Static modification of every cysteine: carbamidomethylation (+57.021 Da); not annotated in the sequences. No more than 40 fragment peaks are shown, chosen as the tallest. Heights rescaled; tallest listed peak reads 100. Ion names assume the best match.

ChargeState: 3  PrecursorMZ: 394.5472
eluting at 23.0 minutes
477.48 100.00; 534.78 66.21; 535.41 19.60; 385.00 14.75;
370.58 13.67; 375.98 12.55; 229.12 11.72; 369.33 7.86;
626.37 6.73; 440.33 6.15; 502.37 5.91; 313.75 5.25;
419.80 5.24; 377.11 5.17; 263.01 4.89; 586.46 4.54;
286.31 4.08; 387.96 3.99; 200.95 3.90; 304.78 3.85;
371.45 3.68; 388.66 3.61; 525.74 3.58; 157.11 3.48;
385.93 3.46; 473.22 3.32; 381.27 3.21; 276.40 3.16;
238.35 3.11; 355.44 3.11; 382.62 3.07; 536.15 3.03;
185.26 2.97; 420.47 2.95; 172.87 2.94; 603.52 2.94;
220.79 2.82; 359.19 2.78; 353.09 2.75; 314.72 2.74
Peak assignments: [(369.33, "y3 +GHR"), (440.33, "y4 +A"), (626.37, "y6 +SV"), (370.58, "y7++ +L"), (419.80, "y8++ +V"), (477.48, "y9++ +D"), (534.78, "y10++ +D"), (229.12, "b2 +ID")]
Peptide candidates:
- IDDVLSVAGHR - 0.99
Mods: none
Formula: C50H84N16O17
Theoretical neutral mass: 1180.6200 Da
Intensity explained: 59%
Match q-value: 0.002
Precursor neutral mass: 1180.620 Da
Order not shown by the fragments: S6-V7, G9-R11

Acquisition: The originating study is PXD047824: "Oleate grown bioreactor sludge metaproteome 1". Sample conditions: organism: bioreactor sludge microbial community; material: anaerobic bioreactor sludge; treatment: oleate (C18:1); medium: oleate; extract: SDS-PAGE gel fraction, trypsin digest; method: nanoLC-MS/MS, LTQ-Orbitrap. Digested with trypsin. Fragmentation used: CID. The fragment scans are low resolution (about ±0.5 m/z).